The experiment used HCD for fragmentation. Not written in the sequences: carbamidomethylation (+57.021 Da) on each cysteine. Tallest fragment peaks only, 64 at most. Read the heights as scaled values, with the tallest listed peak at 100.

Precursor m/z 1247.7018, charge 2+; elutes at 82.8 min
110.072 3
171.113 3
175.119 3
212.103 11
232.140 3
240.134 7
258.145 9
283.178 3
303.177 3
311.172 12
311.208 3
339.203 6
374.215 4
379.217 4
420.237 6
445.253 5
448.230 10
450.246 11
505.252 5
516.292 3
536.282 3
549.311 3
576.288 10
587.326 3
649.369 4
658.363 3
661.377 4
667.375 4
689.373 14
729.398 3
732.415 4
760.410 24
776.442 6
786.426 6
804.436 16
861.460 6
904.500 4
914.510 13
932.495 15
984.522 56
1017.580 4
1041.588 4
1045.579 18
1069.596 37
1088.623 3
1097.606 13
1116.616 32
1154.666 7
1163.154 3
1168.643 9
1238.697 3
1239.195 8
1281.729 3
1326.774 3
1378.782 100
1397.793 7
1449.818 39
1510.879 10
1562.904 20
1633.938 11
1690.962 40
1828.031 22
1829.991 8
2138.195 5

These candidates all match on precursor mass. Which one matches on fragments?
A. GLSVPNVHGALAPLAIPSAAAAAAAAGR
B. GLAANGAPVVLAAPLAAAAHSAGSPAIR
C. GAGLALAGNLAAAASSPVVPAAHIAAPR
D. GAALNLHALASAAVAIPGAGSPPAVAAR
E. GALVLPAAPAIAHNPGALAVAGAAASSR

Selected: A, GLSVPNVHGALAPLAIPSAAAAAAAAGR.

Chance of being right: 0.99
Fragment matches: imm H (110.072) | b2 (171.113) | y1 (175.119) | PN internal (212.103) | y2 (232.140) | b3-H2O (240.134) | b3 (258.145) | y3 (303.177) | VPN internal (311.172) | b4-H2O (339.203) | y4 (374.215) | y5 (445.253) | PNVH internal (448.230) | PNVHG internal (505.252) | y6 (516.292) | PNVHGA internal (576.288) | y7 (587.326) | b7-H2O (649.369) | y8 (658.363) | b7 (667.375) | y9 (729.398) | a8 (776.442) | b8-H2O (786.426) | b8 (804.436) | b9 (861.460) | a10 (904.500) | y21++ (914.510) | b10 (932.495) | y12 (984.522) | a11 (1017.580) | b11 (1045.579) | y24++ (1069.596) | a12 (1088.623) | y13 (1097.606) | b12 (1116.616) | y14 (1168.643) | precursor-H2O++ (1238.697) | precursor-NH3++ (1239.195) | y15 (1281.729) | y16 (1378.782) | b15 (1397.793) | y17 (1449.818) | b16 (1510.879) | y18 (1562.904) | y19 (1633.938) | y20 (1690.962) | y21 (1828.031) | y24 (2138.195)